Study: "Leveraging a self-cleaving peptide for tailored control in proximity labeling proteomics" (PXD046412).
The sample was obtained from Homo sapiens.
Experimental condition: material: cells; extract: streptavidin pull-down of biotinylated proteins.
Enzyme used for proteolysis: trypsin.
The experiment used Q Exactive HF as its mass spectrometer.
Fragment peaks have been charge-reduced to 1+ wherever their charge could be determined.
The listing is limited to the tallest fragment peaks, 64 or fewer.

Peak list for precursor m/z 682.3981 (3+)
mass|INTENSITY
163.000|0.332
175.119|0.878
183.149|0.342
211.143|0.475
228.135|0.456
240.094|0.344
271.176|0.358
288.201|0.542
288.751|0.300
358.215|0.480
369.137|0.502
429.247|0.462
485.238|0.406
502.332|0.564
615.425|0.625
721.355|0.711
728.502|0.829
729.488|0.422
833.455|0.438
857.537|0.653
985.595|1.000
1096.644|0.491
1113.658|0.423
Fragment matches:
* 175.119 = y1
* 183.149 = int LP-28
* 211.143 = int LP
* 228.135 = int VQ
* 271.176 = y2-17
* 288.201 = y2
* 429.247 = int PIFA
* 485.238 = b4-17
* 502.332 = y4
* 615.425 = y5
* 728.502 = y6
* 833.455 = b7
* 857.537 = y7
* 985.595 = y8
* 1096.644 = y9-17
* 1113.658 = y9
Leading candidate: QYLPIFAVQQELLTIIR (99%)
Mods: none | Calculated monoisotopic mass: 2044.1721 Da | Precursor mass error: +0.2 ppm | Intensity explained: 74% | Cleavages seen: 9 of 16 | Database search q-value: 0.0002 | Precursor neutral mass: 2044.172 Da | Order taken from the database: Q1-A7, T14-I15